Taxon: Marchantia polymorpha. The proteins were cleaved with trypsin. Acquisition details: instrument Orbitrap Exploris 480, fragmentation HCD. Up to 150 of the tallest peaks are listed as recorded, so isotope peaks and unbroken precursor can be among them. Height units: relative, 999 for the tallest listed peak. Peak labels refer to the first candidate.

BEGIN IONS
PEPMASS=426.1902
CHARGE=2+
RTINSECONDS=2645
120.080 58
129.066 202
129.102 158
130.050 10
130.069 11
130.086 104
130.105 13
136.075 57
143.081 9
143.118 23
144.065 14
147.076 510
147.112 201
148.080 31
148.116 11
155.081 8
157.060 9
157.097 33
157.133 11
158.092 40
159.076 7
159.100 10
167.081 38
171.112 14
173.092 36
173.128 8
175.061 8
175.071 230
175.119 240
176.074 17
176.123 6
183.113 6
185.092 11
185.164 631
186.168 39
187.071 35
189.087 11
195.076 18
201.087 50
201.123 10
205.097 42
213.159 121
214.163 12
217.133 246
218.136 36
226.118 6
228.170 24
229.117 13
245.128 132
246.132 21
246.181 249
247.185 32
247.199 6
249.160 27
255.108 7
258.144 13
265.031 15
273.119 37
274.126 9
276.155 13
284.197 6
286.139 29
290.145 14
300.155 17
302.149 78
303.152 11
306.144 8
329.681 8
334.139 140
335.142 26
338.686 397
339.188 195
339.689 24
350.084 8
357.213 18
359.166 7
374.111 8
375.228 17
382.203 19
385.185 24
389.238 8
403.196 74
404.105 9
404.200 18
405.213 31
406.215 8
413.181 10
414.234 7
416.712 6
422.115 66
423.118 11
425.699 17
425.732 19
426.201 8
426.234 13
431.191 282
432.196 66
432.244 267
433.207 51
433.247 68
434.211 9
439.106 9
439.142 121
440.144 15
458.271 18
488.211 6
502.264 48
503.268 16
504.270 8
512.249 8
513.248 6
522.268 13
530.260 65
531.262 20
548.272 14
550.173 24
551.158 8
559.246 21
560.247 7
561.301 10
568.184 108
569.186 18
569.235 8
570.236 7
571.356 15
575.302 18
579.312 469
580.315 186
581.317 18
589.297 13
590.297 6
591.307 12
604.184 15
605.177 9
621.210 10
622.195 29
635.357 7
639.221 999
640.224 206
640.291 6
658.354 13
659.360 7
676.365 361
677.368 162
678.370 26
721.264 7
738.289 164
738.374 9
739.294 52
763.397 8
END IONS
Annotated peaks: 158.09 y1-NH3; 175.12 y1; 176.12 y1 isotope; 185.16 a2; 186.17 a2 isotope; 213.16 b2; 214.16 b2 isotope; 273.12 y2-NH3; 284.20 b3; 290.15 y2; 300.16 internal VAE; 350.08 internal AEC(mmts); 422.12 y3-NH3; 423.12 y3-NH3 isotope; 439.14 y3; 440.14 y3 isotope; 550.17 y4-H2O; 551.16 y4-NH3; 568.18 y4; 569.19 y4 isotope; 621.21 y5-H2O; 622.20 y5-NH3; 639.22 y5; 640.22 y5 isotope; 721.26 y6-NH3; 738.29 y6; 739.29 y6 isotope
Sequence: LVAEC(mmts)DR, 99%
Chemical formula: C33H58N10O12S2
Theoretical neutral mass: 850.3677 Da
Error: -2.2 ppm
Protein match: Uncharacterized protein (AXG93_4225s1010, A0A176WRP2)
Organism: Marchantia polymorpha
Neutral mass: 850.366 Da
Residues whose order the peaks leave open: none
Probable co-eluting peptide: SSPFGEVK, charge 2, m/z 425.72; its peaks: 147.11 y1; 175.07 b2; 246.18 y2; 432.24 y4; 579.31 y5; 676.37 y6; 763.40 y7